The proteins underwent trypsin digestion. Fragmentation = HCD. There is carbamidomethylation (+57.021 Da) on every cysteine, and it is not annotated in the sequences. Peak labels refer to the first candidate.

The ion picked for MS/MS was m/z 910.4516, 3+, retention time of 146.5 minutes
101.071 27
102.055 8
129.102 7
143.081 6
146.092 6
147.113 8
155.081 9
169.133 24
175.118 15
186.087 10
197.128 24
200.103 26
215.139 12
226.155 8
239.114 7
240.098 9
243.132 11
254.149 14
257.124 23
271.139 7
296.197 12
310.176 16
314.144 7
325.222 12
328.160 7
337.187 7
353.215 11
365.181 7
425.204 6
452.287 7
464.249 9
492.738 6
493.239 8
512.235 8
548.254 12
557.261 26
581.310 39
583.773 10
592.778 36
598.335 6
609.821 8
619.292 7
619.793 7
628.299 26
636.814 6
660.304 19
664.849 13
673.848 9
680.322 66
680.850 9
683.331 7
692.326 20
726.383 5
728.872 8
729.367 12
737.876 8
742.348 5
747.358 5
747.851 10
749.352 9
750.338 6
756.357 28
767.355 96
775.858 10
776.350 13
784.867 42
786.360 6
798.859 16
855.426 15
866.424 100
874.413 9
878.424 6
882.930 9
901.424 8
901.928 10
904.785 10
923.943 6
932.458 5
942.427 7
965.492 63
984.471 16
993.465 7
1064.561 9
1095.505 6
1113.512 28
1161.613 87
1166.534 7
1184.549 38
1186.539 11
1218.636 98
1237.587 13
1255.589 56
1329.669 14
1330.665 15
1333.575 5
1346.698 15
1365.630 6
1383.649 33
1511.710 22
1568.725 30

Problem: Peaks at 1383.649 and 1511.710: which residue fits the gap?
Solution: Observed 128.061, residue mass 128.059, matched to glutamine (Q).

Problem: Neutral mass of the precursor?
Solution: Neutral mass = 3 × (m/z − 1.00728) = 2728.333 Da.

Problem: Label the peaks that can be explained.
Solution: 147.113 y1; 310.176 y2; 425.204 y3; 512.235 y4; 680.322 y6; 767.355 y7; 866.424 y8; 965.492 y9; 1064.561 y10; 1161.613 y11; 581.310 y11++; 1218.636 y12; 609.821 y12++; 1346.698 y13; 673.848 y13++; 737.876 y14++; 243.132 b2; 598.335 b5; 726.383 b6; 855.426 b7; 984.471 b8; 492.738 b8++; 1113.512 b9; 557.261 b9++; 1184.549 b10; 592.778 b10++; 1255.589 b11; 628.299 b11++; 1383.649 b12; 692.326 b12++; 1511.710 b13; 756.357 b13++; 1568.725 b14; 784.867 b14++; 882.930 b16++; 932.458 b17++; 129.102 y1-H2O; 749.352 y7-H2O; 750.338 y7-NH3; 1329.669 y13-NH3; 664.849 y13-H2O++; 728.872 y14-H2O++; 729.367 y14-NH3++; 993.465 y19-H2O++; 1095.505 b9-H2O; 548.254 b9-H2O++; 1166.534 b10-H2O; 583.773 b10-H2O++; 1237.587 b11-H2O; 619.292 b11-H2O++; 1365.630 b12-H2O; 747.358 b13-H2O++; 747.851 b13-NH3++; 775.858 b14-H2O++; 776.350 b14-NH3++; 874.413 b16-NH3++; 923.943 b17-NH3++; 102.055 a1; 215.139 a2; 143.081 internal AA; 155.081 internal GP; 169.133 internal PV-CO; 186.087 internal QG; 197.128 internal PV; 200.103 internal AQ; 254.149 internal GPV; 257.124 internal QQ; 271.139 internal AAQ; 296.197 internal PVV; 314.144 internal QQG; 328.160 internal AQQ; 353.215 internal GPVV; 101.071 imm Q; 619.793 b11-H2O++ M+1; 1330.665 y13-NH3 M+1

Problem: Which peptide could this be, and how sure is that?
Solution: {"ELAQRQEEEAAQQGPVVVSPASDYK": "secure"}

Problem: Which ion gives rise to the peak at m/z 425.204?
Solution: It is y3 at m/z 425.204: the last 3 residues (DYK), charge 1+.

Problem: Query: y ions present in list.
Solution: y1, y2, y3, y4, y6, y7, y8, y9, y10, y11, y12, y13 and y14.